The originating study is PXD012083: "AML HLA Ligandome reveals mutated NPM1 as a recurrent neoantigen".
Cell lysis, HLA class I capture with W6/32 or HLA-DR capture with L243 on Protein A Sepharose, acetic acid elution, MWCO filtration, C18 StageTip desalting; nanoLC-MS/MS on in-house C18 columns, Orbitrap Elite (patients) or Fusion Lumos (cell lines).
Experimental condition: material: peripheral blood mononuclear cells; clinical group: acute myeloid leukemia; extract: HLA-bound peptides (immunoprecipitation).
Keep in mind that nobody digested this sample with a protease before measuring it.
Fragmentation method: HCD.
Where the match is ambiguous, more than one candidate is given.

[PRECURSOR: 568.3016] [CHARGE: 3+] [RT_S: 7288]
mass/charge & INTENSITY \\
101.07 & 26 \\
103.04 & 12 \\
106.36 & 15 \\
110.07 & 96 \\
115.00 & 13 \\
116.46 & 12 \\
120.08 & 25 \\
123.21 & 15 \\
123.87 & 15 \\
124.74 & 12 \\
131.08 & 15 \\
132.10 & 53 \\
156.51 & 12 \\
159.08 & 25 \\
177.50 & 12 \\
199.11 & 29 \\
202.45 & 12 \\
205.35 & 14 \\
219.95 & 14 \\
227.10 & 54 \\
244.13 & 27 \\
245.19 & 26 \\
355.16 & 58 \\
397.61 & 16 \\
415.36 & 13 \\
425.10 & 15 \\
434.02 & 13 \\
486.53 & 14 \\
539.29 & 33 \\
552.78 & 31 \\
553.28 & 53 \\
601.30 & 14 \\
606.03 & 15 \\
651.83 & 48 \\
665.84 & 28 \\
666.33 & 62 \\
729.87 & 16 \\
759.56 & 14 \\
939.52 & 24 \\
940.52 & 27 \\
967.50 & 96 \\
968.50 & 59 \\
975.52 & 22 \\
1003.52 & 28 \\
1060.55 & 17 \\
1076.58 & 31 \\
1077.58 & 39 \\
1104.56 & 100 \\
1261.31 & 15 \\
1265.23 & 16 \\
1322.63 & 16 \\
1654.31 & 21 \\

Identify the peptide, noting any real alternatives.
TGTYRQLFHPEQLI
Estimated probability: 0.99

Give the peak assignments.
y1 +I 132.10, y2 +L 245.19, b2 +TG 159.08, b8 967.50, b9 +H 1104.56, b9^2+ 552.78, b10^2+ +P 601.30, b11^2+ +E 665.84, b12^2+ +Q 729.87, a2 131.08, internal PEQ 355.16, imm. Q 101.07, imm. H 110.07, imm. F 120.08

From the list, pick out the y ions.
y1 and y2.

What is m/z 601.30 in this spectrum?
m/z 601.30 is b10^2+: the first 10 residues (TGTYRQLFHP), charge 2+.